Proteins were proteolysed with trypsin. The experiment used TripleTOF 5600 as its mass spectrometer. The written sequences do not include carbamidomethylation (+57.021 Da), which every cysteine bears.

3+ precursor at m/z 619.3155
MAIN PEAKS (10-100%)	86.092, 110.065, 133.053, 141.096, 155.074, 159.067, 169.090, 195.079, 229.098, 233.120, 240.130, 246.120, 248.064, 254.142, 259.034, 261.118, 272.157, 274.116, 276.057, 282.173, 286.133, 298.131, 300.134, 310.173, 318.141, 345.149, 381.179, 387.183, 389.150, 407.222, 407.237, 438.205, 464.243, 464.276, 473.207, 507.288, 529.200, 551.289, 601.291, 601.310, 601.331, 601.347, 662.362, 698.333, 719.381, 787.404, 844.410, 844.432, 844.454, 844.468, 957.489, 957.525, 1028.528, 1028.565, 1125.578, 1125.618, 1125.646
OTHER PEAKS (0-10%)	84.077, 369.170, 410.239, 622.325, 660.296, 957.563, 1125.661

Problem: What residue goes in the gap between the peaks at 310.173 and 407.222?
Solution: Observed 97.049, residue mass 97.053, matched to proline (P).

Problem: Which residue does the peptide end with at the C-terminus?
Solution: The residue is lysine (K).

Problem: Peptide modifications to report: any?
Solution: The answer is no.

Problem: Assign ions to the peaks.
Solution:
- y2 +YK, 310.173
- y3 +P, 407.222
- y4 +G, 464.243
- y5 +H, 601.310
- y7 +SV, 787.404
- y8 +G, 844.432
- y9 +L, 957.525
- y10 +A, 1028.565
- y11 +P, 1125.618
- b3 +TGI, 272.157
- b4 +D, 387.183
- b6 +CL, 660.296
- b4-H2O, 369.170
- b5-H2O, 529.200
- internal APA, 240.130
- internal GPY, 318.141

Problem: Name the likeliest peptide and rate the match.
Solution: TGIDCLAPALGSVHGPYK
Match confidence: 99%

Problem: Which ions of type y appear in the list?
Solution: y2, y3, y4, y5, y7, y8, y9, y10 and y11.

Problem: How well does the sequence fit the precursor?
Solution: Error in ppm: -2.8 (calculated m/z 619.3172).

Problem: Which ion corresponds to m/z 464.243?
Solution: The ion y4 accounts for m/z 464.243: the last 4 residues (GPYK), charge 1+.

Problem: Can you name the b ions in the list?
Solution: b3, b4 and b6.